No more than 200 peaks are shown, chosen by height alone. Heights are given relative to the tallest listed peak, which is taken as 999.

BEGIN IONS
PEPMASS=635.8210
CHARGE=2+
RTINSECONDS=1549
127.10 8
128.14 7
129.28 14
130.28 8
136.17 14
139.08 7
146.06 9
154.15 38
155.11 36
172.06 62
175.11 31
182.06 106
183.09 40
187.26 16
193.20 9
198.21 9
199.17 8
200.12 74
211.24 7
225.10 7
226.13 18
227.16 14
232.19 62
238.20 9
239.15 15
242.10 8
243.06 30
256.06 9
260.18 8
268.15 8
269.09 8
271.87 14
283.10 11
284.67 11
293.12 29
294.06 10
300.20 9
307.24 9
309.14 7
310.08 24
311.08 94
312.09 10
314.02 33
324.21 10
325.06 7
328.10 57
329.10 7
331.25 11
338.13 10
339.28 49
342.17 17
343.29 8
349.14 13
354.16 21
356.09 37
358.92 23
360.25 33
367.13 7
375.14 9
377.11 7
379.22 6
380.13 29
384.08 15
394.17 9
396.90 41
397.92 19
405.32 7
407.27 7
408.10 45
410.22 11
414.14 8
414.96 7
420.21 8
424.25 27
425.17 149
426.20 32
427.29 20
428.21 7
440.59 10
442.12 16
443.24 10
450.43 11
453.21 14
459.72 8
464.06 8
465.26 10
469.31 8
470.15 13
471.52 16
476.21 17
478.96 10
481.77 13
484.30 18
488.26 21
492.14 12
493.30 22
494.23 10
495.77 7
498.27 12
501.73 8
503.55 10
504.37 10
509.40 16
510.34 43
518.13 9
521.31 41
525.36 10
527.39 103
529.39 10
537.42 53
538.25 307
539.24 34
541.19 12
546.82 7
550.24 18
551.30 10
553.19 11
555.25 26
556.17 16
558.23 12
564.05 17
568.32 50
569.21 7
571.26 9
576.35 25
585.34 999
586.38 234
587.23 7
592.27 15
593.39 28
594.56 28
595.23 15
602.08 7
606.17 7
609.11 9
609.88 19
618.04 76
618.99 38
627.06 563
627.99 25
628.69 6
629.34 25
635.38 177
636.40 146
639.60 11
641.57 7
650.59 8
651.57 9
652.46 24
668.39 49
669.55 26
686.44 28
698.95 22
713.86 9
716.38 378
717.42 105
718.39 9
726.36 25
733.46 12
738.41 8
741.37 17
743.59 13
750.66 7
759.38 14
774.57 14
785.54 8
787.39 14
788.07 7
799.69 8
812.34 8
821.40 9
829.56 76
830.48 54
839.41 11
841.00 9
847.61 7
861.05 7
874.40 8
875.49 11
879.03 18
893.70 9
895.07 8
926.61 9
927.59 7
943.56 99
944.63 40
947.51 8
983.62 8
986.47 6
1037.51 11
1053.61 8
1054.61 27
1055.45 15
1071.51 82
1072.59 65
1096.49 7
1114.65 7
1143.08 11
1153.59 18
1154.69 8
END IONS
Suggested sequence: QAQNLMPQQGR
Estimated probability: 99%
Modifications: none
Chemical formula: C51H87N19O17S
Theoretical neutral mass: 1269.6248 Da
Precursor error: +2.1 ppm
Share of listed intensity explained: 60%
Bonds covered: 9 of 10
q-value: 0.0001
Residues whose order the peaks leave open: Q1-A2
Ions assigned: y(5) 585.34 | p-H2O 2+ 627.06 | y(6) 716.38 | b(5)-NH3 538.25 | y(5) isotope 586.38 | b(4)-NH3 425.17 | b(2)-H2O 182.06 | y(6) isotope 717.42 | a(5) or y(9)-H2O 2+ 527.39 | y(8) 943.56 | b(3)-NH3 311.08 | y(9) 1071.51 | y(7) 829.56 | b(2) 200.12 | y(9) isotope 1072.59 | a(2) 172.06 | y(2) 232.19 | b(3) 328.10 | y(5)-NH3 568.32 | b(6)-H2O 668.39 | y(8) isotope 944.63 | b(5)-NH3 isotope 539.24 | y(3) 360.25 | b(4)-NH3 isotope 426.20 | y(1) 175.11 | b(6) 686.44 | b(4)-H2O 424.25 | y(9)-NH3 1054.61 | b(5) 555.25 | b(6)-H2O isotope 669.55 | b(3)-H2O 310.08 | y(4) 488.26 | y(9)-NH3 isotope 1055.45 | y(5)-NH3 isotope 569.21

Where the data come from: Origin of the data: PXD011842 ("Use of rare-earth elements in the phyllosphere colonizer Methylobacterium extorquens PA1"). The origin of the sample is Methylorubrum extorquens PA1. The sample: strain: PA1; material: bacterial cells; setting: in planta (Arabidopsis thaliana phyllosphere). Digested with trypsin. Fragmentation: HCD; instrument: Orbitrap Fusion. Fragments were measured at unit resolution, so match them within 0.5 m/z.